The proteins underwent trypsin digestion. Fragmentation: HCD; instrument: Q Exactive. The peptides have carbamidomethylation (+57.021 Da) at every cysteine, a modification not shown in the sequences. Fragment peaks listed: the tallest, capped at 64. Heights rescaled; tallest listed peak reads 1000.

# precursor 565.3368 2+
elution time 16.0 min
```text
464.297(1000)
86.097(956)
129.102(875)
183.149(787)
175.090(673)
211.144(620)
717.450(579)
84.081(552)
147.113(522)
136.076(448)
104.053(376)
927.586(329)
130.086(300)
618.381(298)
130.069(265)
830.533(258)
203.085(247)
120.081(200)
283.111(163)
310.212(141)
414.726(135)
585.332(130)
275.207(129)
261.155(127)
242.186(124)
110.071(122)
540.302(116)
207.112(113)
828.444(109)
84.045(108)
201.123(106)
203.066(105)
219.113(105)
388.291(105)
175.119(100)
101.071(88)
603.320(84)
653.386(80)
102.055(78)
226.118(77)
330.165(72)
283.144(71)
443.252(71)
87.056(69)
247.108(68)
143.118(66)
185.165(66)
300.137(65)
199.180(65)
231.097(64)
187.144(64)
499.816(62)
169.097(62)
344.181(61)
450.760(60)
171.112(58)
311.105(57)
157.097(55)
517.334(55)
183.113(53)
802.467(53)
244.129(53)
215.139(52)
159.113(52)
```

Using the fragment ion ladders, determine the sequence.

For the precursor at m/z 565.3368 in charge state 2+, the neutral mass is 1128.659 Da.

y series from the C-terminal end, starting value H2O + H+ (19.018):
y1 147.113: +128.095 = K
y2 275.207: +128.094 = K
y3 388.291: +113.084 = L/I
y4 517.334: +129.043 = E
y5 618.381: +101.047 = T
y6 717.450: +99.069 = V
y7 830.533: +113.083 = L/I
y8 927.586: +97.053 = P
From the final y ion to the whole peptide (MH+): 202.08 = perhaps A + M, or T + T (order unknown)

From a start of one proton (1.007), the b ions read from the N-terminal end:
b2 203.085: +202.078 = perhaps A + M, or D + S, or T + T (order unknown)
b3 300.137: +97.052 = P

Result: [gap 202.078]PLVTELKK, incomplete where a mass is shown. Each L may be isoleucine.

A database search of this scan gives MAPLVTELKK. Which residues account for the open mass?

MA accounts for the 202.078 gap (calc. 202.078).
Its calculated mass is 1128.658 Da, and the precursor gives 1128.659.

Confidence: 99%
Marked peaks:
imm. E-H2O: 84.05
imm. K-NH3: 84.08
imm. L/I: 86.10
imm. E: 102.06
imm. M: 104.05
y(1)-H2O: 129.10
y(1)-NH3: 130.09
y(1): 147.11
int AP: 169.10
a(2): 175.09
int VT-H2O: 183.11
int PL-CO: 183.15
int VT: 201.12
b(2): 203.09
int PL: 211.14
int TE: 231.10
int LK: 242.19
y(2): 275.21
b(3): 300.14
int PLV: 310.21
int VTE: 330.17
int TEL: 344.18
y(3): 388.29
int LVTE: 443.25
y(8)++: 464.30
y(9)++: 499.82
y(4): 517.33
int PLVTE: 540.30
y(5): 618.38
int PLVTEL: 653.39
y(6): 717.45
y(7): 830.53
y(8): 927.59